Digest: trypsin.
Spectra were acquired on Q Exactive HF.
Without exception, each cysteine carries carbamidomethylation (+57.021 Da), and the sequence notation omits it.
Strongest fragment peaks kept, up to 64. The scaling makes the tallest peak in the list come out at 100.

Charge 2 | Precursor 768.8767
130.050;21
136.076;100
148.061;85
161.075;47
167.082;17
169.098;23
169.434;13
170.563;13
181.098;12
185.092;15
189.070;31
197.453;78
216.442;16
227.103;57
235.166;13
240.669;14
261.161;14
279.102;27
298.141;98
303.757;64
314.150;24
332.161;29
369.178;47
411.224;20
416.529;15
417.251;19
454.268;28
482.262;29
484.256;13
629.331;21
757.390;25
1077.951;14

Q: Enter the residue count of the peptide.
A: A total of 14 residues.

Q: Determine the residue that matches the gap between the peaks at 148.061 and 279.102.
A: It works out to 131.041, which fits methionine (M) (residue mass 131.040).

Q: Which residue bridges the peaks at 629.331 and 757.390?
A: Difference 128.059, in line with glutamine (Q) (residue mass 128.059).

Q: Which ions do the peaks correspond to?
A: y1 = 148.061, y2 = 279.102, b2 = 169.098, b3 = 298.141, b4 = 369.178, b5 = 482.262, b6 = 629.331, b7 = 757.390, y1-H2O = 130.050, a5 = 454.268, int. PSF-H2O = 314.150, int. PSF = 332.161, int. PEAL = 411.224

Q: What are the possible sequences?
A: APEALFQPSFLGME
Probability: 0.99
Competing matches: none

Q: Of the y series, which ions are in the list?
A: y1 and y2.

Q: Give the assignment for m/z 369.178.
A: mz=369.178; ion=b4; description=the first 4 residues (APEA), charge 1+